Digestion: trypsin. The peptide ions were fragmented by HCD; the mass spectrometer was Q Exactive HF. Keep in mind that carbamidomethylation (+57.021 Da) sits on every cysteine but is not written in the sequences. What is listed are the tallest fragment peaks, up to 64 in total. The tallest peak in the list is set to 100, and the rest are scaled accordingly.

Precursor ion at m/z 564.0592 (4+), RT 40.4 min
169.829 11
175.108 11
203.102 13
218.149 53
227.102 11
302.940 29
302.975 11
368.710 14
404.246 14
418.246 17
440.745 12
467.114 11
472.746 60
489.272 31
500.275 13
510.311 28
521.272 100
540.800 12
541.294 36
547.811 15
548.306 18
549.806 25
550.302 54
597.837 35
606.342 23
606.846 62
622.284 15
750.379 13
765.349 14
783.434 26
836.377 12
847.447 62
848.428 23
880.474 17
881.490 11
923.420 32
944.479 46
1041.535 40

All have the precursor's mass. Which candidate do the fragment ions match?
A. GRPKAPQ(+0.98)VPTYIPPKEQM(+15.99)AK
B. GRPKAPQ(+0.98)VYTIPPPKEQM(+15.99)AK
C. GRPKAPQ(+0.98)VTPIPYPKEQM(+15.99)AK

B

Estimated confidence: 0.85
Close rivals: GRPKAPQVYTIPPPKEQM(+15.99)AK as its M+1 isotope (0.10)
Peak identities (top candidate): y2 = 218.149 | int(PQ(+0.98)) = 227.102 | b7++ = 368.710 | b8++ = 418.246 | y8-CH4SO++ = 440.745 | y8++ = 472.746 | y9-CH4SO++ = 489.272 | b5 = 510.311 | y9++ = 521.272 | b10-H2O++ = 541.294 | b10++ = 550.302 | b11-H2O++ = 597.837 | b11++ = 606.846 | y5 = 622.284 | y6 = 750.379 | y7-CH4SO = 783.434 | y7 = 847.447 | y8 = 944.479 | y9 = 1041.535